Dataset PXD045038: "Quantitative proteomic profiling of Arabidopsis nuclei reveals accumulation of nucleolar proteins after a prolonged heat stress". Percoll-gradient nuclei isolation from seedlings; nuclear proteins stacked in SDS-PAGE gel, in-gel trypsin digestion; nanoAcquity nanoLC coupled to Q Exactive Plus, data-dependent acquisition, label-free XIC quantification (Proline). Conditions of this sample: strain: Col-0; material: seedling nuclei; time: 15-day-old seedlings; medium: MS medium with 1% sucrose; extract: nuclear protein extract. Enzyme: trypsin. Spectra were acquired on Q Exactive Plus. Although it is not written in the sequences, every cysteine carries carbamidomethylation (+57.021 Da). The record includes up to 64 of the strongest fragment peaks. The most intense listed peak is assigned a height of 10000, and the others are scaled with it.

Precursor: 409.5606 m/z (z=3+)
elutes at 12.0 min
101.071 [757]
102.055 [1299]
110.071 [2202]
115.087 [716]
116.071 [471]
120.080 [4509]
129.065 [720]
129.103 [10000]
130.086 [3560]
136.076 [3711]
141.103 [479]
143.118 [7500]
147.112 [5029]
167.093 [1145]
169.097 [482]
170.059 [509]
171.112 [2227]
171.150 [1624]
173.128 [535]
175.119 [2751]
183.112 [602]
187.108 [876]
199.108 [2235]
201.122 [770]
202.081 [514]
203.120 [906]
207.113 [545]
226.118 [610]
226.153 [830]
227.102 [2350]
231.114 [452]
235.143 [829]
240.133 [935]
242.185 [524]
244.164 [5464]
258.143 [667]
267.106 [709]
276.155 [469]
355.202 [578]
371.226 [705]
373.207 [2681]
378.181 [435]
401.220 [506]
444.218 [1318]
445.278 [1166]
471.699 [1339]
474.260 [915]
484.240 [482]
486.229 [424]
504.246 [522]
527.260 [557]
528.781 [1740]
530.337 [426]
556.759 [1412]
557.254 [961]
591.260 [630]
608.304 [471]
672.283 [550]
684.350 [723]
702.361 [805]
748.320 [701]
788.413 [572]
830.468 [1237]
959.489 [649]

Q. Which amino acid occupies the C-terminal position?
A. Lysine, symbol K.

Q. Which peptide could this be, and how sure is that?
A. AVPEKEVTPEK (high, 99%)

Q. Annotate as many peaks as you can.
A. 102.06 immonium E; 129.10 y1-H2O; 130.09 y1-NH3; 143.12 a2; 147.11 y1; 171.11 b2; 187.11 y3++; 258.14 y2-H2O; 276.16 y2; 355.20 y3-H2O; 373.21 y3; 474.26 y4; 484.24 int. PEKE; 528.78 y9++; 684.35 y6-H2O; 702.36 y6; 830.47 y7; 959.49 y8

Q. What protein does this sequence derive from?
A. Patellin-1 (PATL1, Q56WK6), residues 49 to 59 (not unique: other genes encoding it, 3).

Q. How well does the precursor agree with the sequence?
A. Calc. m/z 409.5591, error +3.7 ppm.

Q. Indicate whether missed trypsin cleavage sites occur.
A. 1, after K5.